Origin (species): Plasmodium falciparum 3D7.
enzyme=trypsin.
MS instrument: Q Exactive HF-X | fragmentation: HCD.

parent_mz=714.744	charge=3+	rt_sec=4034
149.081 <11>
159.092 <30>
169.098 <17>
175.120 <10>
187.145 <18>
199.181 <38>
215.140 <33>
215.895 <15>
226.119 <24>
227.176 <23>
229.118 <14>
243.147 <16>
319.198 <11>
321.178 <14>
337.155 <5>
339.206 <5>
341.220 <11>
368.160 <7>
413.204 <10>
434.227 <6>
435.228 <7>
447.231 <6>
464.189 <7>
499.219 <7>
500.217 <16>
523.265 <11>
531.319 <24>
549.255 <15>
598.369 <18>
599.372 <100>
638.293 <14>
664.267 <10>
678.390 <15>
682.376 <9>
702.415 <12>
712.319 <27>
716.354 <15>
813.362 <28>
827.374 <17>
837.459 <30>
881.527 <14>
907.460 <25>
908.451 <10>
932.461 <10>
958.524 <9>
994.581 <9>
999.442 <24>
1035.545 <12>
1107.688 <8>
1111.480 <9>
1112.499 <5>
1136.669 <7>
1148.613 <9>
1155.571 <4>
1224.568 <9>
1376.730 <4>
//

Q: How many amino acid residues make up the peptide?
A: Residue count: 19.

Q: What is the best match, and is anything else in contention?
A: {"LLNKPSLDLLKNDFPLSSK": 0.99}

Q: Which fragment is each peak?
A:
- 199.181: a2
- 227.176: b2
- 321.178: y3
- 341.220: b3
- 413.204: internal PSLD
- 531.319: y5
- 678.390: y6
- 837.459: y15^2
- 907.460: y8
- 958.524: y17^2
- 994.581: b9
- 1035.545: y9
- 1107.688: b10
- 1148.613: y10
- 1376.730: y12

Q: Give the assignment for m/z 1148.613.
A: For m/z 1148.613, the assignment is y10: the last 10 residues (LKNDFPLSSK), charge 1+.

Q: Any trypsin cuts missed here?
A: Uncut after K11; total 1.

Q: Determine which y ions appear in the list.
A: y3, y5, y6, y8, y9, y10, y12, y15 and y17.

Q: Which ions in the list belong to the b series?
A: b2, b3, b9 and b10.